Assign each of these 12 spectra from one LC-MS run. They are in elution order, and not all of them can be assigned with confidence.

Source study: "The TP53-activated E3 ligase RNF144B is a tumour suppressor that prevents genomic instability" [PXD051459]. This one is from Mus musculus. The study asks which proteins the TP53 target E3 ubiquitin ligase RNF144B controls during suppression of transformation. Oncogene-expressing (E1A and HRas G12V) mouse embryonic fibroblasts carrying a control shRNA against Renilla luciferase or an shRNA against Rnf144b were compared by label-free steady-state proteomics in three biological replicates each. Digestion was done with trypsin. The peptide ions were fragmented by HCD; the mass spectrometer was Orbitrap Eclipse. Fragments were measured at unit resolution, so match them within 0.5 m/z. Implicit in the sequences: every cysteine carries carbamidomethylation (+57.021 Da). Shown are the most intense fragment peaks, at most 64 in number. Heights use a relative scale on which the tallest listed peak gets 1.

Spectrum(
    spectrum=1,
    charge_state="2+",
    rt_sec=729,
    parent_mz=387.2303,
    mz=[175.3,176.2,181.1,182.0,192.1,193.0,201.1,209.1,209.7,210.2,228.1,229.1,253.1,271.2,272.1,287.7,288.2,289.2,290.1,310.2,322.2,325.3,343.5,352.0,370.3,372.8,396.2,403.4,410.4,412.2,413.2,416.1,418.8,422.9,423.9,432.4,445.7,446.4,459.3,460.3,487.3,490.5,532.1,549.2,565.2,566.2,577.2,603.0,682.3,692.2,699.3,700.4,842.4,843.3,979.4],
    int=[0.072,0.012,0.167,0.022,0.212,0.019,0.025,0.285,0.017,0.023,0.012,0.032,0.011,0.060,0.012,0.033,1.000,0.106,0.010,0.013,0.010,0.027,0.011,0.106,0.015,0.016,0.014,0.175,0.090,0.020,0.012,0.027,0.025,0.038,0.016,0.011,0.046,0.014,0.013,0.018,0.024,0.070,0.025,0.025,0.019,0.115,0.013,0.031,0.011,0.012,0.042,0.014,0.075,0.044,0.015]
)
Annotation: no assignments
Peptide matches: no confident match

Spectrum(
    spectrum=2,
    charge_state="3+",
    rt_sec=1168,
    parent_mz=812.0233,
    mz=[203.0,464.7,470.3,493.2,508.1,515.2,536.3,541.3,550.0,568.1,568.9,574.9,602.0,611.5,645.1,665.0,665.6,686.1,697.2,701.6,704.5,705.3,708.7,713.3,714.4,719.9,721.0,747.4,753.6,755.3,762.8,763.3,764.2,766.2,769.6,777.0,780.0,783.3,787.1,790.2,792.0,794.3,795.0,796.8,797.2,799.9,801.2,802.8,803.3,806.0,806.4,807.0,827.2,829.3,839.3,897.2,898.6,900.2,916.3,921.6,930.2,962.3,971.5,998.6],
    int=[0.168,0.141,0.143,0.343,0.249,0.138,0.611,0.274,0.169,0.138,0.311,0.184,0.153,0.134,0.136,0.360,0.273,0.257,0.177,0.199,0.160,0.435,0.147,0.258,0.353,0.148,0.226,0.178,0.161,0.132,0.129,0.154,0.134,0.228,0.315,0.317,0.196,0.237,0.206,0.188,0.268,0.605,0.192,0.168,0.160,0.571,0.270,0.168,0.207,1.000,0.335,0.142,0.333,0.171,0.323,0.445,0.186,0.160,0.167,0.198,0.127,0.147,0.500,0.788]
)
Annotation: y4 493.2 | y14²⁺ 753.6 | b14²⁺ 769.6 | y21³⁺ 783.3 | precursor-H2O³⁺ 806.0 | b15²⁺ 827.2 | y8 897.2 | b18²⁺ 971.5
Peptide matches:
#1 SEDENTRPVAISHTDSSDASCR - fairly high, 90%
Calculated mass: 2433.0463 Da | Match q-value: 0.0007 | Protein's organism: Mus musculus | Order taken from the database: E2-P8, V9-T14, S16-D18, A19-R22

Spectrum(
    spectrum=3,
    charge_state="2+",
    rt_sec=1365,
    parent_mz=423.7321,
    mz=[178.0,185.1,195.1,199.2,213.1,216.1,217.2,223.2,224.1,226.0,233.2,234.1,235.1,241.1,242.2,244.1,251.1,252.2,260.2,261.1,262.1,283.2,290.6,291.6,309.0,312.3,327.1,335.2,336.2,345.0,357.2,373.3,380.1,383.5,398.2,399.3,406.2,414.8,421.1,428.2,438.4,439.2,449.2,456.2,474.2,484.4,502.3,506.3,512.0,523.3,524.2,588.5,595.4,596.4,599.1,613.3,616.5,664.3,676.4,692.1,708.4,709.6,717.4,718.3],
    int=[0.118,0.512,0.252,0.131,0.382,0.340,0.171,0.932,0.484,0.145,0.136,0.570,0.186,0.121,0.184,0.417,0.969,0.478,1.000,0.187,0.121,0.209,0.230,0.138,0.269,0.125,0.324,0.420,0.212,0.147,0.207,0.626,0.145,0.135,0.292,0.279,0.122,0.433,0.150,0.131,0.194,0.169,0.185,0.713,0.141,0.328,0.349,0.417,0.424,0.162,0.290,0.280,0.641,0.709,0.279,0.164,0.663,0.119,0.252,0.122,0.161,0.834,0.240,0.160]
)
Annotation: no assignments
Peptide matches: no peptide assigned

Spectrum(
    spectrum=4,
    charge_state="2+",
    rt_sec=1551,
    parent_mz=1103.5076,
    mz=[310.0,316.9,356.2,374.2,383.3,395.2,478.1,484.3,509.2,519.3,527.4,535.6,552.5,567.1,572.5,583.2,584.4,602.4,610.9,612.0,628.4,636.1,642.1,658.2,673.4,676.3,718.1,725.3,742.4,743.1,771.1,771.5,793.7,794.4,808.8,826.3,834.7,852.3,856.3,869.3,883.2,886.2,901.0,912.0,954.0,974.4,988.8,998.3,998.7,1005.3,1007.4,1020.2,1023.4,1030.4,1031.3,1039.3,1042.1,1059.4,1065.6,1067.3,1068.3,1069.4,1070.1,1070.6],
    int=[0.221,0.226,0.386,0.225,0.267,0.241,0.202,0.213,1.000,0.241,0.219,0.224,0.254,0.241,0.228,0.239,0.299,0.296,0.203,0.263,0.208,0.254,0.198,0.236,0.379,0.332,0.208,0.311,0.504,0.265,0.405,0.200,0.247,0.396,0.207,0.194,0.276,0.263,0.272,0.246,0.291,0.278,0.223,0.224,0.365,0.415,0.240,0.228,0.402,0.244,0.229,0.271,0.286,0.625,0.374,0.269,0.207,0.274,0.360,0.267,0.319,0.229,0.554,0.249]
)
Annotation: b7-NH3 484.3 | b9 673.4 | y9 794.4 | b11-H2O 869.3 | y20²⁺ 954.0 | b12 974.4 | y11 998.7 | y24²⁺ 1068.3
Peptide matches:
#1 AGGGGSNATTLSHPGFGTSGGSSNK - fairly high, 90%
Calculated mass: 2205.0047 Da | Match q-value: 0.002 | Protein's organism: Mus musculus | Order taken from the database: S6-T9, T10-S12, H13-P14, G15-F16, G17-K25

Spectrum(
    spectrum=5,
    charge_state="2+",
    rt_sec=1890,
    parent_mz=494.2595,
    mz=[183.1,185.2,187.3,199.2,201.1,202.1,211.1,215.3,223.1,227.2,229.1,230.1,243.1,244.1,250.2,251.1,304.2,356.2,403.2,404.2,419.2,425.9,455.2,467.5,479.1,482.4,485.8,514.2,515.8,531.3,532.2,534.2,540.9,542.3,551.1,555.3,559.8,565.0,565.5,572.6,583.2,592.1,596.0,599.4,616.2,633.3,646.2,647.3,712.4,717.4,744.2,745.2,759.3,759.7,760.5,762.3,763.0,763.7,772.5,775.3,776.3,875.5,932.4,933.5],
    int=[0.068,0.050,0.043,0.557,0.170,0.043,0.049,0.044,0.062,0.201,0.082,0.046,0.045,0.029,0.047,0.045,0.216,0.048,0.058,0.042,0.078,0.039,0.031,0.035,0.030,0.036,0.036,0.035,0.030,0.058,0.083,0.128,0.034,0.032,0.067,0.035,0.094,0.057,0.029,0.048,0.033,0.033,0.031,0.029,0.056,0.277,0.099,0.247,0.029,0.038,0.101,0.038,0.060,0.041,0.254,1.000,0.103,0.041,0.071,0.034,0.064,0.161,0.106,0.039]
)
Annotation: a2 201.1 | b2-H2O 211.1 | b2 229.1 | y2 304.2 | y3 403.2 | y4-NH3 514.2 | y4 531.3 | y5 646.2 | y6 759.3
Peptide matches:
#1 EVLDQVER - medium, 80%

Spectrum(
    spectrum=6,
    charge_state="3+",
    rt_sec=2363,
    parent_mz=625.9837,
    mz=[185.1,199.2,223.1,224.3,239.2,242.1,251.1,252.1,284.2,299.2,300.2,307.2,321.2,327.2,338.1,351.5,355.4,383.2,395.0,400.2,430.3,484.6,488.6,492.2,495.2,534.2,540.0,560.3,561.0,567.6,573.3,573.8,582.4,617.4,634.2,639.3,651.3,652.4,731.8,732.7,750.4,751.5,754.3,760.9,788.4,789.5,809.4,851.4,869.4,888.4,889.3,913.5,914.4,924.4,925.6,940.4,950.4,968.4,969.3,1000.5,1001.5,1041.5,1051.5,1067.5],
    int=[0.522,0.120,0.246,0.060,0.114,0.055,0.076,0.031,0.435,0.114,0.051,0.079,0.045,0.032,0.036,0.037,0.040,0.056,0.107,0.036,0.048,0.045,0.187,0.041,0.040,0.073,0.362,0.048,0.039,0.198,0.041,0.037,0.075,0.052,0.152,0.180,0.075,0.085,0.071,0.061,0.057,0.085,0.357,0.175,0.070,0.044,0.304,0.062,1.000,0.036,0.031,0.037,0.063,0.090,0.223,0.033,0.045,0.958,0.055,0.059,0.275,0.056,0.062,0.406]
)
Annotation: b3-H2O 242.1 | y3-NH3 383.2 | y7²⁺ 395.0 | y3 400.2 | y13³⁺ 488.6 | y15³⁺ 540.0 | y10²⁺ 560.3 | y5 or y11²⁺ 634.2 | y13²⁺ 731.8 | y14-H2O²⁺ 751.5 | y14²⁺ 760.9 | y7 788.4 | y7 iso1 789.5 | y15²⁺ 809.4 | y9-NH3 1001.5
Peptide matches:
#1 GTTPGPVFTETPGPHPQR - fairly high, 90%
Calculated mass: 1874.9275 Da | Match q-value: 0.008 | Protein's organism: Mus musculus | Order taken from the database: G1-T3, P6-F8, T9-T11, P12-H15, P16-R18

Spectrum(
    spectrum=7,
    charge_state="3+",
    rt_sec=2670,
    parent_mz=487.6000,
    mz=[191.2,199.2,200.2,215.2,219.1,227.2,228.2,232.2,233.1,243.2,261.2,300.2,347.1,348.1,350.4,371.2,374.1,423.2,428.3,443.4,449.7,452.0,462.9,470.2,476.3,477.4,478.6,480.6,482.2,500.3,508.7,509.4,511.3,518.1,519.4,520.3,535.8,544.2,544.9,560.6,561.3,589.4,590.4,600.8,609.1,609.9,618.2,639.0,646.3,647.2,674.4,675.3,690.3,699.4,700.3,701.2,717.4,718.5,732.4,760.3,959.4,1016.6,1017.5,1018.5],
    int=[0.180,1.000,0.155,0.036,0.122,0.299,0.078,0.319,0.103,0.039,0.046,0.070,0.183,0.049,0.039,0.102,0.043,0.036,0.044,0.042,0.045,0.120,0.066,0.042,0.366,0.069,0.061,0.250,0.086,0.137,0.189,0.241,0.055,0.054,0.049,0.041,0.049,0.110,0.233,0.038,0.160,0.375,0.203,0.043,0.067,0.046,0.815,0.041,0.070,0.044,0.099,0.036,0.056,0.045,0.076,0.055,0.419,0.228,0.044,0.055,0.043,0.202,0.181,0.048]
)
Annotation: a2 199.2 | y2-NH3 215.2 | b2 227.2 | y2 232.2 | y3 347.1 | y4 476.3 | y4 iso1 477.4 | y7²⁺ 480.6 | y8²⁺ 508.7 | y9²⁺ 544.2 | y5 589.4 | y10²⁺ 618.2 | y11²⁺ 674.4 | y6-H2O 699.4 | y6 717.4 | y6 iso1 718.5 | y7 959.4 | y8 1016.6
Peptide matches:
#1 LIFAGK[GG]QLEDGR - high, 99%
Calculated mass: 1459.7783 Da | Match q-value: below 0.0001 | Order taken from the database: G11-R12

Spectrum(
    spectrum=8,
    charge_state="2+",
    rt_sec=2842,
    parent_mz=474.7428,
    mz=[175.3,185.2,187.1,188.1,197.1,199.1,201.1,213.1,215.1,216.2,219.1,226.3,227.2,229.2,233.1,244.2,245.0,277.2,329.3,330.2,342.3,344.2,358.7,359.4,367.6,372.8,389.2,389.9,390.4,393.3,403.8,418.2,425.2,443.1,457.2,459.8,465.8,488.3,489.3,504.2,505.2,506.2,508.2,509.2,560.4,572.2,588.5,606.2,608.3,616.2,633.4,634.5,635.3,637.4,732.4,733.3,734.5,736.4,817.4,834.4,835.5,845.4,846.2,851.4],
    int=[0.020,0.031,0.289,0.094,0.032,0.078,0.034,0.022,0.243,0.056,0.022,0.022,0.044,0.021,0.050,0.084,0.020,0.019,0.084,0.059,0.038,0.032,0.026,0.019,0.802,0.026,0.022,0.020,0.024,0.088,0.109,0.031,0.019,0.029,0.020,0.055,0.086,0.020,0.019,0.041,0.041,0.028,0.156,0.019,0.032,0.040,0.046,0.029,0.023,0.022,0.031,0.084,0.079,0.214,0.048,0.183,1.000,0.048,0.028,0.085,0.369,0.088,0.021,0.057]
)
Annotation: a2 187.1 | b2-H2O 197.1 | b2 215.1 | y2-NH3 229.2 | y6²⁺ 367.6 | y3 393.3 | precursor-H2O²⁺ 465.8 | y4 508.2 | y4 iso1 509.2 | y5 637.4 | y6 734.5 | y7-H2O 817.4 | y7 835.5
Peptide matches:
#1 LTPEDFAR - fairly high, 95%
Calculated mass: 947.4712 Da | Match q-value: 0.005 | Protein's organism: Mus musculus | Order taken from the database: F6-R8

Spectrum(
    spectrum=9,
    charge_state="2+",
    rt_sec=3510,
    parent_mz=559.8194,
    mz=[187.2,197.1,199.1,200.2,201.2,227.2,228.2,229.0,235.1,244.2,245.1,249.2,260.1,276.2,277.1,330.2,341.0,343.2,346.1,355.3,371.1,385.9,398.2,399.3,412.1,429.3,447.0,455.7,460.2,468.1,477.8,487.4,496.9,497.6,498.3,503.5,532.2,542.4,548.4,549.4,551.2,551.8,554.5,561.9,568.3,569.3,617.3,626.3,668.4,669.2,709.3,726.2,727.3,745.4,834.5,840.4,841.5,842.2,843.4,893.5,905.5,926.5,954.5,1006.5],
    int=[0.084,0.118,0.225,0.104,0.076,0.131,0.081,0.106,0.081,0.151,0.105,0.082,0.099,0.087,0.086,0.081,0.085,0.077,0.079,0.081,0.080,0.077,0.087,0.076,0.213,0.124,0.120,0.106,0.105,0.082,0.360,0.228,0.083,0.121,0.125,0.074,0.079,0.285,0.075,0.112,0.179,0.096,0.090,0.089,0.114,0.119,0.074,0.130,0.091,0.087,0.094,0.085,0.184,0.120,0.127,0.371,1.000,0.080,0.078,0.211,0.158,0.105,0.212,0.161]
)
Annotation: no assignments
Peptide matches: unidentified

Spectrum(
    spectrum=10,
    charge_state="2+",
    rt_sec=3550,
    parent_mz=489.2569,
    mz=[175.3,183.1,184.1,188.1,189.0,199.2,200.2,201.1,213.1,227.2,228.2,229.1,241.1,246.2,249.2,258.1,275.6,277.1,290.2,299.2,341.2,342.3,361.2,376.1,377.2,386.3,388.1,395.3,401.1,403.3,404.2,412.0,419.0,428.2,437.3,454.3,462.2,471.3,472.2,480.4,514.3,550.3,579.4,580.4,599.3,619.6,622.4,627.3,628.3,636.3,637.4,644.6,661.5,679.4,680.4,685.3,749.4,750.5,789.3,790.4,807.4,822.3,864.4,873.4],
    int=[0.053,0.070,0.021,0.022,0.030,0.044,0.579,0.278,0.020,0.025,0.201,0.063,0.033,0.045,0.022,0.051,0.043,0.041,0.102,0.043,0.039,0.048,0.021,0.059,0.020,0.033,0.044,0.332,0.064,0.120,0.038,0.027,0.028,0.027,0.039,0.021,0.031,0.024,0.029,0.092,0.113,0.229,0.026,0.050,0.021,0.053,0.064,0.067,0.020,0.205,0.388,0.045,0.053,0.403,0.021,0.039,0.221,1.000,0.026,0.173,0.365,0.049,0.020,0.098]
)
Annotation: y1 175.3 | y2 290.2 | b3 299.2 | y3-NH3 386.3 | y6-H2O²⁺ 395.3 | y3 403.3 | b4 428.2 | precursor-H2O²⁺ 480.4 | y4 550.3 | y5 679.4 | y5 iso1 680.4 | y6-NH3 790.4 | y6 807.4
Peptide matches:
#1 GLQEFLDR - fairly high, 95%
Calculated mass: 976.4978 Da | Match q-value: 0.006 | Protein's organism: Mus musculus | Order taken from the database: G1-L2

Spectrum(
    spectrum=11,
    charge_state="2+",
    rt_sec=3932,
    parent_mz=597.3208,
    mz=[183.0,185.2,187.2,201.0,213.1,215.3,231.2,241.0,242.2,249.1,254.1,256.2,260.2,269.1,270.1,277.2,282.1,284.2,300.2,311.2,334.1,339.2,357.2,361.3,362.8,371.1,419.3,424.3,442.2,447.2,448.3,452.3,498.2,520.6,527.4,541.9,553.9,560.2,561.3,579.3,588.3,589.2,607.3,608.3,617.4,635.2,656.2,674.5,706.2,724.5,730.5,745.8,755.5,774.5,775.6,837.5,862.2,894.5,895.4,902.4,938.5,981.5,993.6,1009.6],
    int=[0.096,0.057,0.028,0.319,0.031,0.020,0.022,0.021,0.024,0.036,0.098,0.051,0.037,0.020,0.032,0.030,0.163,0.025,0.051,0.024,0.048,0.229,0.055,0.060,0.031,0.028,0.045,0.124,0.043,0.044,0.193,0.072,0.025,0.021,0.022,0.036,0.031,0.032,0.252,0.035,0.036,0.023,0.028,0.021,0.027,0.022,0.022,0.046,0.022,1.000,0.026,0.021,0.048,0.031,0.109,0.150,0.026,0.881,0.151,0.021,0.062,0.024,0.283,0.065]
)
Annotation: b2 185.2 | b3 256.2 | b4 419.3 | y9²⁺ 553.9 | y4 561.3 | y5 674.5 | y6 775.6 | y7 938.5 | y8 1009.6
Peptide matches:
#1 SPAYTLVWTR - medium, 75%

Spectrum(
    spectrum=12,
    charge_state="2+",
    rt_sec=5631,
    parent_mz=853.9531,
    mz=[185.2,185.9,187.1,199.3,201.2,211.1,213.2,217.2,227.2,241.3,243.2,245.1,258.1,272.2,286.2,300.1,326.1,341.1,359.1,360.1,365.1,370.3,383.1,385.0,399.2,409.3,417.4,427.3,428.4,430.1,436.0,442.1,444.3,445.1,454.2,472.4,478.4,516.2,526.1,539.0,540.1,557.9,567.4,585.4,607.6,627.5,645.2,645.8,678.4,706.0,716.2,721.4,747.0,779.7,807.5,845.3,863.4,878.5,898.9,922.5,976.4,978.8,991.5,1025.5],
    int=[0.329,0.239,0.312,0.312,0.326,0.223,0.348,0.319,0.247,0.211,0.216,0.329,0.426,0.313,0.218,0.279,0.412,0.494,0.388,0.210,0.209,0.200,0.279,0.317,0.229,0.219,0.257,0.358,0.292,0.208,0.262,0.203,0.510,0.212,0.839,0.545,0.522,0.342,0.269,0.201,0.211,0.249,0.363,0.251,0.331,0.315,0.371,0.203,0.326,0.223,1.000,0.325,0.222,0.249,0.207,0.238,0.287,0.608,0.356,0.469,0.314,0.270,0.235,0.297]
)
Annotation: y2-NH3 243.2 | b4-H2O 341.1 | b4 359.1 | a5 444.3 | b5-H2O 454.2 | b5 472.4 | y4 478.4 | b6-H2O 567.4 | b6 585.4 | y6 678.4 | y7 807.5 | y8 878.5 | y9 1025.5
Peptide matches:
#1 TAEGLLPFAEAEAFLK - high, 99%
Calculated mass: 1705.8927 Da | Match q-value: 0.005 | Protein's organism: Mus musculus | Order taken from the database: T1-G4, A11-E12, A13-K16